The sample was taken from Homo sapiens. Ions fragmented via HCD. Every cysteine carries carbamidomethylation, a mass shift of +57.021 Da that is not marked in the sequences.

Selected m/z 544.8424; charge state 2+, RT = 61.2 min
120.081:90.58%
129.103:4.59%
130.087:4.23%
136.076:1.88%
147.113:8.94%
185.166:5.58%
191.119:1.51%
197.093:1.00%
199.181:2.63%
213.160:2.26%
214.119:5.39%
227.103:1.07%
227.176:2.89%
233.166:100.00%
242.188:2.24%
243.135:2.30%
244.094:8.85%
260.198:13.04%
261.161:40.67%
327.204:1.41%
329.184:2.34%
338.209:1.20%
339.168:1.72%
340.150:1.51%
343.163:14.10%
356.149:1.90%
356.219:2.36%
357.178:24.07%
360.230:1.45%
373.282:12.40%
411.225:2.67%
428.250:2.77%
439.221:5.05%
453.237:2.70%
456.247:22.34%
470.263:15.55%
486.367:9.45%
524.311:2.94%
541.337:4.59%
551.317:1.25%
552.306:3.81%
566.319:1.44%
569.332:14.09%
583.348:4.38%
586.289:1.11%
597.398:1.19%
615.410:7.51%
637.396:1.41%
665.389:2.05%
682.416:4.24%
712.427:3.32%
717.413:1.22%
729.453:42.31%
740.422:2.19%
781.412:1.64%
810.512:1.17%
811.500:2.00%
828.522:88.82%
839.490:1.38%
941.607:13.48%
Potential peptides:
1) FLVNELILK | confident, 99%
Molecular formula: C53H89N11O13; Precursor error: +5.6 ppm; Taxon: Homo sapiens
Marked peaks: 120.081 [imm. F]; 129.103 [y1-H2O]; 130.087 [y1-NH3]; 147.113 [y1]; 185.166 [LV-CO internal]; 199.181 [LI-CO internal]; 213.160 [LV internal]; 214.119 [VN internal]; 227.176 [LI internal]; 233.166 [a2]; 242.188 [y2-H2O]; 243.135 [EL internal]; 244.094 [NE internal]; 260.198 [y2]; 261.161 [b2]; 327.204 [LVN internal]; 338.209 [ELI-H2O internal]; 339.168 [NEL-H2O internal]; 343.163 [VNE internal]; 356.219 [ELI internal]; 357.178 [NEL internal]; 360.230 [b3]; 373.282 [y3]; 456.247 [LVNE internal]; 470.263 [NELI internal]; 486.367 [y4]; 586.289 [b5-NH3]; 597.398 [y5-H2O]; 615.410 [y5]; 712.427 [y6-NH3]; 729.453 [y6]; 810.512 [y7-H2O]; 811.500 [y7-NH3]; 828.522 [y7]; 941.607 [y8]